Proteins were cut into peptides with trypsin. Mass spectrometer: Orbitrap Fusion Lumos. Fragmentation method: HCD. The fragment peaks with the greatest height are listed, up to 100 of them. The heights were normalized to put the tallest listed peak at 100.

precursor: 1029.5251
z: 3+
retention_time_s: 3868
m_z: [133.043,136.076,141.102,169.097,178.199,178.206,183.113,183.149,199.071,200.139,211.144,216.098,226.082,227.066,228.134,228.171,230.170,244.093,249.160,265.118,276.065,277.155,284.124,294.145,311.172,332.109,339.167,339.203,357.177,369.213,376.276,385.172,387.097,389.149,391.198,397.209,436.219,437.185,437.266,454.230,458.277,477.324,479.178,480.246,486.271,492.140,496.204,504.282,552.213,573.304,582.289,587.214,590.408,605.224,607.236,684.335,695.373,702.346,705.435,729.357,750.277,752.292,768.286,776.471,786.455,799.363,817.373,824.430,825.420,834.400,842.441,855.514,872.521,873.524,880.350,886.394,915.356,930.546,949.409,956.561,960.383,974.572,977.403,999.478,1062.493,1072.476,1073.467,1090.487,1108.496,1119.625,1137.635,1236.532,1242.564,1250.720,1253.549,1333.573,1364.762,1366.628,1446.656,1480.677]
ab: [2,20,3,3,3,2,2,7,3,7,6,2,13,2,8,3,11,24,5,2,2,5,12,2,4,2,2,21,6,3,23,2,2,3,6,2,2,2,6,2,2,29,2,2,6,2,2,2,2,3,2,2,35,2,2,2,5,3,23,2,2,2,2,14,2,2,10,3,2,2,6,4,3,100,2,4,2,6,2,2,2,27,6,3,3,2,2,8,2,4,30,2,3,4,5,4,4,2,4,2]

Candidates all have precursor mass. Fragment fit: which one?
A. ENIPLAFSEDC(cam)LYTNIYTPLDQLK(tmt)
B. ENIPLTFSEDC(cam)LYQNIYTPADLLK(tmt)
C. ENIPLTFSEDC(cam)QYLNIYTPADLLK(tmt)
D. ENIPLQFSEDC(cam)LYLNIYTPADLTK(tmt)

Answer: D

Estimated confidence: 99%
Peak identities:
| m/z | ion |
|---|---|
| 133.043 | immonium C(cam) |
| 136.076 | immonium Y |
| 141.102 | int(PA-CO) |
| 169.097 | int(PA) |
| 183.149 | int(IP-CO) |
| 200.139 | int(NI-CO) |
| 211.144 | int(IP) |
| 216.098 | a2 |
| 226.082 | b2-H2O |
| 227.066 | b2-NH3 |
| 228.134 | int(NI) |
| 230.170 | tag ion |
| 244.093 | b2 |
| 249.160 | int(LY-CO) |
| 265.118 | int(YT) |
| 276.065 | int(DC(cam)) |
| 277.155 | int(LY) |
| 284.124 | int(PAD) |
| 332.109 | int(SED) |
| 339.167 | b3-H2O |
| 339.203 | int(PLQ) |
| 357.177 | b3 |
| 376.276 | y1 |
| 385.172 | int(TPAD) |
| 389.149 | int(DC(cam)L) |
| 391.198 | int(YLN) |
| 397.209 | int(PADL) |
| 436.219 | b4-H2O |
| 437.185 | int(C(cam)LY) |
| 437.266 | y6 2+ |
| 454.230 | b4 |
| 477.324 | y2 |
| 479.178 | int(FSED) |
| 486.271 | int(PLQF) |
| 492.140 | int(SEDC(cam)) |
| 504.282 | int(LYLN) |
| 552.213 | int(DC(cam)LY) |
| 573.304 | int(PLQFS) |
| 590.408 | y3 |
| 695.373 | b6 |
| 702.346 | int(PLQFSE) |
| 705.435 | y4 |
| 776.471 | y5 |
| 824.430 | b7-H2O |
| 825.420 | b7-NH3 |
| 842.441 | b7 |
| 855.514 | y6-H2O |
| 873.524 | y6 |
| 956.561 | y7-H2O |
| 974.572 | y7 |
| 1119.625 | y8-H2O |
| 1137.635 | y8 |
| 1250.720 | y9 |
| 1333.573 | b11 |
| 1364.762 | y10 |
| 1446.656 | b12 |